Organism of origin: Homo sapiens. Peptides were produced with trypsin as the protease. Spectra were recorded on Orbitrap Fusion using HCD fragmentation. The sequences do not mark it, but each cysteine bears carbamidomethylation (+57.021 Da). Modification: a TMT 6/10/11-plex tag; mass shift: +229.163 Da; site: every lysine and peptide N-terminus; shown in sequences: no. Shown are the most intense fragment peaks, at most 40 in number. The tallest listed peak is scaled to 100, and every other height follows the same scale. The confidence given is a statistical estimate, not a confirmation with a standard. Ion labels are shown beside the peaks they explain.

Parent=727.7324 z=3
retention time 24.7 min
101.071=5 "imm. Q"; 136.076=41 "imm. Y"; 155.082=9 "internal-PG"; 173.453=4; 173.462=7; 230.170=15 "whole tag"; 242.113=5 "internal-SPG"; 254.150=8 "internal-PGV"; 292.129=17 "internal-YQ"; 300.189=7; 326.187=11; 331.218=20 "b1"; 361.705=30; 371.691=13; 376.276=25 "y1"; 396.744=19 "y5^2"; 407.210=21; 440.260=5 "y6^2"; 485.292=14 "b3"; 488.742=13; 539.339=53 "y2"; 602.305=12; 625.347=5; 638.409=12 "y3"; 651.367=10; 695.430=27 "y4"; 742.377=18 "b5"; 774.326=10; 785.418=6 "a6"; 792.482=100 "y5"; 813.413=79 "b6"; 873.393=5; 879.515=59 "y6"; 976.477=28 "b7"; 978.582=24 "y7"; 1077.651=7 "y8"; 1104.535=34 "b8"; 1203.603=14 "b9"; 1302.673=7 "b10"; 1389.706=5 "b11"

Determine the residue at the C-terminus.
K (lysine).

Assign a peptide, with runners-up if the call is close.
TPGPCAYQVVSPGVYK
ID confidence: 0.99
Alternatives: nothing close

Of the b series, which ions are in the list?
b1, b3, b5, b6, b7, b8, b9, b10 and b11.

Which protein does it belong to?
Ciliary microtubule associated protein 1B (CIMAP1B, A8MYP8), residues 181 to 196.

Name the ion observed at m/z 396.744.
At m/z 396.744: y5^2, corresponding to the last 5 residues (PGVYK), charge 2+.

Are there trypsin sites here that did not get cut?
No missed cleavages.